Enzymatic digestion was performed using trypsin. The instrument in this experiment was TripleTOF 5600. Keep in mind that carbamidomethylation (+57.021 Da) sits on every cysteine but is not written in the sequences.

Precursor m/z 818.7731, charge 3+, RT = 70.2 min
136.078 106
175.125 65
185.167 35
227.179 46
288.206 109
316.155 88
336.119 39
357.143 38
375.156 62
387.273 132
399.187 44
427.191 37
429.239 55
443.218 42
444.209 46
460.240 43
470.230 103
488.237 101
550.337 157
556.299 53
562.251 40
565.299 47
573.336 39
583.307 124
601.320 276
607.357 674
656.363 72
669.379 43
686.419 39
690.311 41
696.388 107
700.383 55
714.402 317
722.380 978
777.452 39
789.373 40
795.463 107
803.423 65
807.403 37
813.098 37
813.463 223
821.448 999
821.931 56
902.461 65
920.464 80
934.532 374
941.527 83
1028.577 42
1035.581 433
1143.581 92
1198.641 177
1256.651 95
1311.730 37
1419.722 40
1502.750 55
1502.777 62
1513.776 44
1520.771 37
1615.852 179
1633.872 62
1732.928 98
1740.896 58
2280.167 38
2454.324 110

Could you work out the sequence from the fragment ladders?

Neutral precursor mass: 2453.297 Da, from m/z 818.7731 at charge 3+.

Take water plus a proton (19.018) as the start and read the y series from the C-terminus:
y2 288.206: +269.188 = tentatively L/I + R, order unknown
y3 387.273: +99.067 = V
y4 550.337: +163.064 = Y
y5 607.357: +57.020 = G
y6 722.380: +115.023 = D
y7 821.448: +99.068 = V
y8 934.532: +113.084 = L/I
y9 1035.581: +101.049 = T
y10 1198.641: +163.060 = Y
y11 1311.730: +113.089 = L/I
y13 1513.776: +202.046 = tentatively D + S, order unknown
y15 1740.896: +227.120 = tentatively A + R, or L/I + N, or Q + V, order unknown
The last y ion falls 713.41 short of MH+, which corresponds to a stretch of undetermined residues

b ladder (N-terminus first), start = proton (1.007):
b ion 375.156: +374.149 = a stretch of undetermined residues
b ion 488.237: +113.081 = L/I
b ion 601.320: +113.083 = L/I
b ion 714.402: +113.082 = L/I
b ion 813.463: +99.061 = V
b ion 941.527: +128.064 = Q
b ion 1028.577: +87.050 = S
b ion 1633.872: +605.295 = a stretch of undetermined residues
b ion 1732.928: +99.056 = V

From b 1028.577, y 1311.730 and the neutral mass: 115.01 = D

These steps get as far as <374.149>LLLVQSDLYTLVDGYV<269.188>, leaving the gaps open. L is written for L/I.

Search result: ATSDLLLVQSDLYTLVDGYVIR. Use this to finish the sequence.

The gap of 374.149 is ATSD, calculated 374.144.
The gap of 269.188 is IR, calculated 269.185.
Total: 2453.305 Da calculated, 2453.297 Da from the precursor.

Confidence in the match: 0.99
Labelled peaks: y(2) = 288.206; y(3) = 387.273; y(4) = 550.337; y(5) = 607.357; y(6) = 722.380; y(7) = 821.448; y(8) = 934.532; y(9) = 1035.581; y(10) = 1198.641; y(11) = 1311.730; y(11)++ = 656.363; y(13) = 1513.776; y(15) = 1740.896; b(4) = 375.156; b(5) = 488.237; b(6) = 601.320; b(7) = 714.402; b(8) = 813.463; b(9) = 941.527; b(10) = 1028.577; b(11) = 1143.581; b(12) = 1256.651; b(13) = 1419.722; b(14) = 1520.771; b(15) = 1633.872; b(16) = 1732.928; b(21) = 2280.167; b(4)-H2O = 357.143; b(5)-H2O = 470.230; b(6)-H2O = 583.307; b(7)-H2O = 696.388; b(8)-H2O = 795.463; b(14)-H2O = 1502.777; b(15)-H2O = 1615.852; a(5) = 460.240; precursor-NH3+++ = 813.098; internal DGY = 336.119; internal QSDL = 444.209; Y immonium = 136.078